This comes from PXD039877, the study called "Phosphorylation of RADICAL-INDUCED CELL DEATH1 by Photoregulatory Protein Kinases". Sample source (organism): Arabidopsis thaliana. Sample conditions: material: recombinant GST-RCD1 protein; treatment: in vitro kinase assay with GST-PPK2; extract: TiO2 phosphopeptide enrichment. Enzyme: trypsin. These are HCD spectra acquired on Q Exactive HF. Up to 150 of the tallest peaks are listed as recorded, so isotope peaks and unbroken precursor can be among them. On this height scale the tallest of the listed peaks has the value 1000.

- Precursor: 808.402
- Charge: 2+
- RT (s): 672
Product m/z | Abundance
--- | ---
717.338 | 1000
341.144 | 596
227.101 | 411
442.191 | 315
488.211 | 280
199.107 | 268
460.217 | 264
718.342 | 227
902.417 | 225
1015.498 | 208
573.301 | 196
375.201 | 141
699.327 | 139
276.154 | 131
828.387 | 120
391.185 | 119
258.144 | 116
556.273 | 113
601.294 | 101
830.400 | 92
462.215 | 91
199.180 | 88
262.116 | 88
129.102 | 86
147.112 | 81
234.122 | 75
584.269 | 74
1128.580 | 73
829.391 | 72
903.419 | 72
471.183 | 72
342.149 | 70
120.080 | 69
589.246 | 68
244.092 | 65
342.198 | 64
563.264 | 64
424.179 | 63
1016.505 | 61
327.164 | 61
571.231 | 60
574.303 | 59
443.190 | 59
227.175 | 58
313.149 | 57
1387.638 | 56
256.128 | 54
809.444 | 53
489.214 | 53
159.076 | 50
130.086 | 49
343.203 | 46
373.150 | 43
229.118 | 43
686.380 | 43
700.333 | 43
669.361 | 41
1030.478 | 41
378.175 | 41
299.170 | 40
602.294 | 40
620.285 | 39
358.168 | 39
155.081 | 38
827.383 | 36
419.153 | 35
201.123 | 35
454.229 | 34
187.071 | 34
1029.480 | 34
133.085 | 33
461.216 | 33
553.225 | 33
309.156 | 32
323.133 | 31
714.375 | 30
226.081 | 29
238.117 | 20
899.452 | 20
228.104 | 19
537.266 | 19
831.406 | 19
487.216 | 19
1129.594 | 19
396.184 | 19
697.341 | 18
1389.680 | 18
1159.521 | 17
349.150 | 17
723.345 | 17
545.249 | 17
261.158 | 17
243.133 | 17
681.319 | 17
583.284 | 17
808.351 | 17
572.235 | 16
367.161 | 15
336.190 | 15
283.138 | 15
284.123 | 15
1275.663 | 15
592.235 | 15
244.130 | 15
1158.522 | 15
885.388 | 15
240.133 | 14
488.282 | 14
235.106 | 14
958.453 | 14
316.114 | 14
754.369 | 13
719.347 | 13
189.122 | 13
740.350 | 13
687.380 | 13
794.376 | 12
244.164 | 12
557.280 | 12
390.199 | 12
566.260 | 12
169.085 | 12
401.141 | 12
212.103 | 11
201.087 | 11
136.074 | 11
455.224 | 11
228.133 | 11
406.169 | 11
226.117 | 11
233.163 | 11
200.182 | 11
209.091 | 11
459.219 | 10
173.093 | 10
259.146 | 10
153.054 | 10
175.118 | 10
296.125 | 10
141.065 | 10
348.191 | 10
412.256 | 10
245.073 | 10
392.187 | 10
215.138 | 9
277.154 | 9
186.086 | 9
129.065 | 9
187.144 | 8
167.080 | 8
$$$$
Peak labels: 147.112 = y1, 276.154 = y2, 391.185 = y3, 462.215 = y4, 563.264 = y5, 620.285 = y6, 717.338 = y7, 902.417 = y9, 1015.498 = y10, 1128.580 = y11, 1275.663 = y12, 1389.680 = y13, 227.101 = b2, 341.144 = b3, 488.211 = b4, 601.294 = b5, 714.375 = b6, 899.452 = b8, 129.102 = y1-18, 130.086 = y1-17, 258.144 = y2-18, 545.249 = y5-18, 699.327 = y7-18, 827.383 = y8-18, 885.388 = y9-17, 209.091 = b2-18, 323.133 = b3-18, 471.183 = b4-17, 583.284 = b5-18, 584.269 = b5-17, 754.369 = b7-17, 199.107 = a2, 313.149 = a3, 460.217 = a4, 573.301 = a5, 686.380 = a6, 141.065 = internal-GT-18, 155.081 = internal-PG, 159.076 = internal-GT, 173.093 = internal-TA, 186.086 = internal-GQ, 187.071 = internal-AD, 199.180 = internal-LL-28, 226.081 = internal-EN-18, 226.117 = internal-QP, 227.175 = internal-LL, 233.163 = internal-FL-28, 234.122 = internal-NF-28, 238.117 = internal-PGT-18, 244.092 = internal-EN, 245.073 = internal-DE, 256.128 = internal-PGT, 261.158 = internal-FL, 262.116 = internal-NF, 283.138 = internal-GQP, 299.170 = internal-LGQ, 316.114 = internal-ADE, 327.164 = internal-PGTA, 375.201 = internal-NFL, 412.256 = internal-LLGQ, 442.191 = internal-PGTAD, 488.282 = internal-NFLL, 571.231 = internal-PGTADE, 120.080 = immonium F, 200.182 = internal-LL-28 M+1, 228.104 = b2 M+1, 259.146 = y2-18 M+1, 342.149 = b3 M+1, 392.187 = y3 M+1, 443.190 = internal-PGTAD M+1, 461.216 = a4 M+1, 489.214 = b4 M+1, 572.235 = internal-PGTADE M+1, 574.303 = a5 M+1, 602.294 = b5 M+1, 687.380 = a6 M+1, 700.333 = y7-18 M+1, 718.342 = y7 M+1, 719.347 = y7 M+2, 903.419 = y9 M+1, 1016.505 = y10 M+1
Leading candidate: PENFLLGQPGTADEK
Chance of being right: 99%
Chemical formula: C71H110N18O25 | Calculated monoisotopic mass: 1614.7890 Da | Share of listed intensity explained: 80% | Precursor neutral mass: 1614.789 Da | Order not fixed by the main ion series: P1-E2, G7-Q8